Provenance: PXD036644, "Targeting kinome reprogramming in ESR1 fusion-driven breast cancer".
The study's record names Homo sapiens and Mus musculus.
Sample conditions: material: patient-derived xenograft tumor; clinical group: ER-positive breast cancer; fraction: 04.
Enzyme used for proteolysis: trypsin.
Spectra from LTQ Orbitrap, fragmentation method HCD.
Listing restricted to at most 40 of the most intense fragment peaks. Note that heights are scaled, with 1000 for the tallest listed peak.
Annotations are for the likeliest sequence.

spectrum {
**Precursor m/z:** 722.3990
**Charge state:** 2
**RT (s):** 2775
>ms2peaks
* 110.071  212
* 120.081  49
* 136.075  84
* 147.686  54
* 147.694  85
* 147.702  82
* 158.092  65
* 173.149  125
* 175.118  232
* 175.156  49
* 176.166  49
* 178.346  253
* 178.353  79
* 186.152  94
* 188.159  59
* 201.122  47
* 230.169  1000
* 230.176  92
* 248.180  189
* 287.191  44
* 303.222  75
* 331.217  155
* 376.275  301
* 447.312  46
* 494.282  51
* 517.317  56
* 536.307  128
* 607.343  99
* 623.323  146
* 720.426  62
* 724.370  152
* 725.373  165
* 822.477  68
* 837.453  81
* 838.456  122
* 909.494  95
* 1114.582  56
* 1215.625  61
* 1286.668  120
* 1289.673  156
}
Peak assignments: 230.169 whole tag; 376.275 y1; 331.217 b1; 724.370 b4; 623.323 b3; 536.307 y2; 607.343 y3; 136.075 imm Y; 837.453 b5; 303.222 a1; 720.426 y4; 494.282 b2
Possible identities:
1. [TMT6plex]-TYETLAC[Carbamidomethyl]K[TMT6plex]	near certain
PTMs: a TMT 6/10/11-plex tag on the N-terminus, carbamidomethylation on C7 and a TMT 6/10/11-plex tag on K8; Calculated monoisotopic mass: 1442.7845 Da; Error: -0.7 ppm; Backbone bonds with an ion: 7 of 7; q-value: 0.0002; Source protein: Alpha-1B-glycoprotein (A1bg, Q19LI2); Protein positions: 239-246; Measured neutral mass: 1442.783 Da; Order not shown by the fragments: none